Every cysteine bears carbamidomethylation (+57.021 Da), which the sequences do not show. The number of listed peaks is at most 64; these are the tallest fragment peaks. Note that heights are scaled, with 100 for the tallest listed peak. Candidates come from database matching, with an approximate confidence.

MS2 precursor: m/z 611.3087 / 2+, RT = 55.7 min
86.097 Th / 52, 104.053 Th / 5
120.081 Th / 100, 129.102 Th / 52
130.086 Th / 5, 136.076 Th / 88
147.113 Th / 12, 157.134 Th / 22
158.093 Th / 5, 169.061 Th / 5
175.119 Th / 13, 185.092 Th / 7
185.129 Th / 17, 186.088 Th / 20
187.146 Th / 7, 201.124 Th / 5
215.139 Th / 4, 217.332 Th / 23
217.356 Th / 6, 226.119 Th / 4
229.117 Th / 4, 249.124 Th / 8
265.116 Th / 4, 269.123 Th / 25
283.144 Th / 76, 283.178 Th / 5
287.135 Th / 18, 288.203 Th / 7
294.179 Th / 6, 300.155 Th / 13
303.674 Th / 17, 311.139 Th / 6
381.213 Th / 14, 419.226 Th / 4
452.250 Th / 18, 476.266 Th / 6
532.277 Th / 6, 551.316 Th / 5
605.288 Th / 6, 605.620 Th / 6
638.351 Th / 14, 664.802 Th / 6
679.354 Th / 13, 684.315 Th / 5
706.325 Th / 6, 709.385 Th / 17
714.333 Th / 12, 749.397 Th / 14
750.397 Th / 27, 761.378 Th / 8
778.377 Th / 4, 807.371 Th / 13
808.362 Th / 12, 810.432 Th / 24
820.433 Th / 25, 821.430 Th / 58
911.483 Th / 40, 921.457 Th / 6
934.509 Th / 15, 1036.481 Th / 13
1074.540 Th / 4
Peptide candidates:
* FYTTASVASFK | confident
Chemical formula: C58H84N12O17
Calculated mass: 1220.6077 Da
Mass error: -4.0 ppm
Intensity explained: 47%
Bond coverage: 10 of 10
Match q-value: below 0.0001
Order taken from the database: none
Matched peaks:
86.097 Th / 52 "unassigned", 104.053 Th / 5 "unassigned"
120.081 Th / 100 "imm. F", 129.102 Th / 52 "y1-H2O"
130.086 Th / 5 "y1-NH3", 136.076 Th / 88 "imm. Y"
147.113 Th / 12 "y1", 157.134 Th / 22 "unassigned"
158.093 Th / 5 "unassigned", 169.061 Th / 5 "unassigned"
175.119 Th / 13 "unassigned", 185.092 Th / 7 "unassigned"
185.129 Th / 17 "unassigned", 186.088 Th / 20 "unassigned"
187.146 Th / 7 "unassigned", 201.124 Th / 5 "unassigned"
215.139 Th / 4 "unassigned", 217.332 Th / 23 "unassigned"
217.356 Th / 6 "unassigned", 226.119 Th / 4 "unassigned"
229.117 Th / 4 "unassigned", 249.124 Th / 8 "unassigned"
265.116 Th / 4 "internal-YT", 269.123 Th / 25 "unassigned"
283.144 Th / 76 "a2", 283.178 Th / 5 "unassigned"
287.135 Th / 18 "unassigned", 288.203 Th / 7 "unassigned"
294.179 Th / 6 "y2", 300.155 Th / 13 "unassigned"
303.674 Th / 17 "unassigned", 311.139 Th / 6 "b2"
381.213 Th / 14 "y3", 419.226 Th / 4 "unassigned"
452.250 Th / 18 "y4", 476.266 Th / 6 "unassigned"
532.277 Th / 6 "unassigned", 551.316 Th / 5 "y5"
605.288 Th / 6 "unassigned", 605.620 Th / 6 "unassigned"
638.351 Th / 14 "y6", 664.802 Th / 6 "unassigned"
679.354 Th / 13 "unassigned", 684.315 Th / 5 "unassigned"
706.325 Th / 6 "unassigned", 709.385 Th / 17 "y7"
714.333 Th / 12 "unassigned", 749.397 Th / 14 "unassigned"
750.397 Th / 27 "unassigned", 761.378 Th / 8 "unassigned"
778.377 Th / 4 "unassigned", 807.371 Th / 13 "unassigned"
808.362 Th / 12 "unassigned", 810.432 Th / 24 "y8"
820.433 Th / 25 "unassigned", 821.430 Th / 58 "unassigned"
911.483 Th / 40 "y9", 921.457 Th / 6 "unassigned"
934.509 Th / 15 "unassigned", 1036.481 Th / 13 "unassigned"
1074.540 Th / 4 "y10"

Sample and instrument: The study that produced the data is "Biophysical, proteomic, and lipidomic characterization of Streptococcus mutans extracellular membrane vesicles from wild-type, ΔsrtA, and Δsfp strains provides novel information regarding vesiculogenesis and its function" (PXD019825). The biological source of the sample is Streptococcus mutans serotype C. Sample details: material: cytoplasmic membrane; medium: Terleckyj defined medium; genotype: wild type. Enzyme: trypsin. Data acquired on Q Exactive HF.